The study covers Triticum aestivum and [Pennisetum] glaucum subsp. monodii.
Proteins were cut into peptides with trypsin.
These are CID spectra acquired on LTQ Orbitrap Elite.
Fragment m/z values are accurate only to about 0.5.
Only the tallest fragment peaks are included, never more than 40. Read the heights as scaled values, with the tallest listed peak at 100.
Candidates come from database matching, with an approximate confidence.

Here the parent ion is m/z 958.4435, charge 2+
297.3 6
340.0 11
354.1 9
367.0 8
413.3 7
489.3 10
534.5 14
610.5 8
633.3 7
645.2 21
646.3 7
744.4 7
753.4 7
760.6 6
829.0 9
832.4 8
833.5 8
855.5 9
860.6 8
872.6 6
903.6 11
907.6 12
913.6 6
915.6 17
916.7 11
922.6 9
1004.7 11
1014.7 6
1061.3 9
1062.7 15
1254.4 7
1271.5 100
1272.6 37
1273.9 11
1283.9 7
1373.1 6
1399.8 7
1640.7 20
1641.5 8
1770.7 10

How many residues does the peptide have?
Length: 19 residues.

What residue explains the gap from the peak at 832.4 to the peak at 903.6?
Taking the difference yields 71.2, in agreement with alanine (A), residue mass 71.0.

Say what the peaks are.
1271.5 (y14), 1272.6 (y14 M+1), 645.2 (b5), 1640.7 (b17), 1004.7 (y11), 903.6 (y10), 489.3 (a4), 1061.3 (y12), 855.5 (b7), 833.5 (y17^2), 832.4 (y9), 1641.5 (b17 M+1), 633.3 (y7), 1254.4 (y14-17), 646.3 (b5 M+1), 744.4 (y8-17), 1399.8 (y15)

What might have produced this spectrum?
1) YSEHQPIGTAAQGGGADEK, probability 99%

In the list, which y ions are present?
y7, y9, y10, y11, y12, y14, y15 and y17.